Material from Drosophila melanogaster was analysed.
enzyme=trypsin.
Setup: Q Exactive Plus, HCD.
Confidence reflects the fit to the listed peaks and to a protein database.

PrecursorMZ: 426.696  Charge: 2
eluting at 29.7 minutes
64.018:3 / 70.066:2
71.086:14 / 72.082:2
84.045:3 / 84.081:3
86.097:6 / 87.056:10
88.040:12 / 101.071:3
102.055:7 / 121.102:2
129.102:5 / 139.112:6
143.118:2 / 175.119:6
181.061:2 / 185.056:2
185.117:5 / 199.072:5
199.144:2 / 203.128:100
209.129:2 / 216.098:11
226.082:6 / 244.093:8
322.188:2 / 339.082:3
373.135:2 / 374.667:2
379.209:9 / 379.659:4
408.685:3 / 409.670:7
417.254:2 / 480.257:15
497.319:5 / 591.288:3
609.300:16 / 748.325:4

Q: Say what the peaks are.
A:
m/z 175.119: y1
m/z 322.188: y2
m/z 379.209: y3
m/z 480.257: y4
m/z 609.300: y5
m/z 244.093: b2
m/z 373.135: b3
m/z 591.288: y5-H2O
m/z 226.082: b2-H2O
m/z 87.056: a1
m/z 216.098: a2
m/z 84.045: immonium E-H2O
m/z 102.055: immonium E

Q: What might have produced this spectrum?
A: NEETGFR
Confidence: high